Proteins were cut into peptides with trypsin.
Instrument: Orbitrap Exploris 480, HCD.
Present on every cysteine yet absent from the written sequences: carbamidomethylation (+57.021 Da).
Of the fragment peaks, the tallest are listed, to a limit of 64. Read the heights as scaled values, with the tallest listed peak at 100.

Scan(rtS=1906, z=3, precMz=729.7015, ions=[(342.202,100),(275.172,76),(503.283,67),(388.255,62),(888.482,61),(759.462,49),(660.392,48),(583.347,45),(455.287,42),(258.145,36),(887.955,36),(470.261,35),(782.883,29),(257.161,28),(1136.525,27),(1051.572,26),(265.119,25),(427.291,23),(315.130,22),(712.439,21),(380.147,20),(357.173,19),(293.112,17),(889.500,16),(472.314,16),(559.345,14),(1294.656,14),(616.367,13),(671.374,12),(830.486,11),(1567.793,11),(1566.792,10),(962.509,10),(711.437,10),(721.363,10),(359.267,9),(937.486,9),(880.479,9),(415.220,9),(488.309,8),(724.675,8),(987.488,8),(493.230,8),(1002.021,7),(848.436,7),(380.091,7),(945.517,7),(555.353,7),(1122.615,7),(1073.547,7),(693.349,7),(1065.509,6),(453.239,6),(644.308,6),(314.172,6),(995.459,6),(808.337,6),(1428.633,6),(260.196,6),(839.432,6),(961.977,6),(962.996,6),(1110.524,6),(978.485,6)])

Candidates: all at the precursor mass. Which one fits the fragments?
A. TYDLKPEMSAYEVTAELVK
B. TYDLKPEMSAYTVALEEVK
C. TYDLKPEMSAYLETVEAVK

A, i.e. TYDLKPEMSAYEVTAELVK. Matched fragment ions of the b and y series: 15 for A, 9 for B and 9 for C.

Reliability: very strong
Marked peaks: y3 359.267, y4 488.309, y5 559.345, y6 660.392, y7 759.462, y9 1051.572, y10 1122.615, y14 1566.792, y17++ 961.977, b2 265.119, b3 380.147, b4 493.230, b9 1065.509, b10 1136.525, b12 1428.633, y15-NH3++ 839.432, int(AEL) 314.172, int(ELV) 342.202, int(TAEL) 415.220, y14 iso1 1567.793